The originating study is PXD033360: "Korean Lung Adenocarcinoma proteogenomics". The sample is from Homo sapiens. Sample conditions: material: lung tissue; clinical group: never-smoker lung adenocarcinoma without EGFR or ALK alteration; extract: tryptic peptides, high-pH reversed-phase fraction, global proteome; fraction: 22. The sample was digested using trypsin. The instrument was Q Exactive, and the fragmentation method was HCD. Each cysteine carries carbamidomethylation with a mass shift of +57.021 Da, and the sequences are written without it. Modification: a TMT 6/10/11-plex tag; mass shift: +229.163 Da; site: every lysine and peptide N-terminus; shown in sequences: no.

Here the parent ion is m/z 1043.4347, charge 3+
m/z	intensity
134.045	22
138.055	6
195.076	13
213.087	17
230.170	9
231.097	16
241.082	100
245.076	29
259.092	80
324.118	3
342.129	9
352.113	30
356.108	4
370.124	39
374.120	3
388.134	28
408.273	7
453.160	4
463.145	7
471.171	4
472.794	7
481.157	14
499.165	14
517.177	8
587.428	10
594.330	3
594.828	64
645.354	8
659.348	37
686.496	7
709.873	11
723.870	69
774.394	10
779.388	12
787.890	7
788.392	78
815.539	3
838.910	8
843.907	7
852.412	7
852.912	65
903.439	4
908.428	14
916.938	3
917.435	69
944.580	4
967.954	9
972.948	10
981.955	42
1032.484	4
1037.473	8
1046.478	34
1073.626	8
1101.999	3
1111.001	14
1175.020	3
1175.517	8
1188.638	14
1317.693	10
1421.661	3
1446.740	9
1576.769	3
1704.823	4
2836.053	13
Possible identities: {"KVEEEDEEEEEEEEEEEEEED": "99%"}
Modified residues: only the fixed ones
Elemental formula: C120[13C]8H192N24[15N]2O64
Share of listed intensity explained: 80%
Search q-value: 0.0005
Taxon: Homo sapiens
Explained peaks:
134.045	22	y1
138.055	6	?
195.076	13	?
213.087	17	?
230.170	9	cleaved tag
231.097	16	int EE-CO
241.082	100	int EE-H2O
245.076	29	y2-H2O
259.092	80	int EE
324.118	3	?
342.129	9	?
352.113	30	?
356.108	4	?
370.124	39	int EEE-H2O
374.120	3	y3-H2O
388.134	28	int EEE
408.273	7	b3^2
453.160	4	?
463.145	7	?
471.171	4	?
472.794	7	b4^2
481.157	14	?
499.165	14	?
517.177	8	int EEEE
587.428	10	b1
594.330	3	?
594.828	64	b6^2
645.354	8	?
659.348	37	b7^2
686.496	7	b2
709.873	11	?
723.870	69	b8^2
774.394	10	?
779.388	12	b9-H2O^2
787.890	7	?
788.392	78	b9^2
815.539	3	b3
838.910	8	?
843.907	7	b10-H2O^2
852.412	7	?
852.912	65	b10^2
903.439	4	?
908.428	14	b11-H2O^2
916.938	3	?
917.435	69	b11^2
944.580	4	b4
967.954	9	?
972.948	10	b12-H2O^2
981.955	42	b12^2
1032.484	4	?
1037.473	8	b13-H2O^2
1046.478	34	b13^2
1073.626	8	b5
1101.999	3	b14-H2O^2
1111.001	14	b14^2
1175.020	3	?
1175.517	8	b15^2
1188.638	14	?
1317.693	10	b7
1421.661	3	?
1446.740	9	b8
1576.769	3	?
1704.823	4	b10
2836.053	13	?